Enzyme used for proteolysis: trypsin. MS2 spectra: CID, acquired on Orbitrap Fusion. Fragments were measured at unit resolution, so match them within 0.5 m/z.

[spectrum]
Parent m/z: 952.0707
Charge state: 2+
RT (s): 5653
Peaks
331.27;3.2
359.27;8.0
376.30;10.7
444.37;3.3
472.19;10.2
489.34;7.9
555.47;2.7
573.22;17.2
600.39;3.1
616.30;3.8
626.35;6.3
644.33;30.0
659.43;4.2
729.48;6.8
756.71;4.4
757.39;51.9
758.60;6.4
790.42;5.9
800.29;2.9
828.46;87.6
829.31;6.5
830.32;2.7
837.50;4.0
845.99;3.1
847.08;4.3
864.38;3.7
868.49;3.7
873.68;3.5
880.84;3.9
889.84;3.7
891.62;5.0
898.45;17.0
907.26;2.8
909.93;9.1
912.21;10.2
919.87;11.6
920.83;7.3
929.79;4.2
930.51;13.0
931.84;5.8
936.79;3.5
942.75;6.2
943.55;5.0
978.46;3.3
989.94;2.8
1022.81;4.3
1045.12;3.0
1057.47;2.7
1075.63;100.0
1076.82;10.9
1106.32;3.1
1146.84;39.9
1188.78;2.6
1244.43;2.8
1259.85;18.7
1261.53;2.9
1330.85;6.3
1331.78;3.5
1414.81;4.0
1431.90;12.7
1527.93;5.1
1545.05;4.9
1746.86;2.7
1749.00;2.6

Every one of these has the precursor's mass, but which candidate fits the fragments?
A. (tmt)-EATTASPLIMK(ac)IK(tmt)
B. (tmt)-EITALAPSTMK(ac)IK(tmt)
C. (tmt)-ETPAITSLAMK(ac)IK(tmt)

(tmt)-EITALAPSTMK(ac)IK(tmt), option B. Ion matches (b and y): 10 for A, 21 for B and 10 for C.

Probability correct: 99%
Matched peaks:
a1: 331.27
y1: 376.30
a2: 444.37
b2: 472.19
y2: 489.34
b3-H2O: 555.47
b3: 573.22
a4: 616.30
b4-H2O: 626.35
b4: 644.33
y3: 659.43
a5: 729.48
b5: 757.39
y4: 790.42
b6: 828.46
b6 iso1: 829.31
y5-H2O: 873.68
y5: 891.62
y6: 978.46
y7: 1075.63
y7 iso1: 1076.82
y8: 1146.84
y9: 1259.85
y10: 1330.85
y10 iso1: 1331.78
y11: 1431.90
y12: 1545.05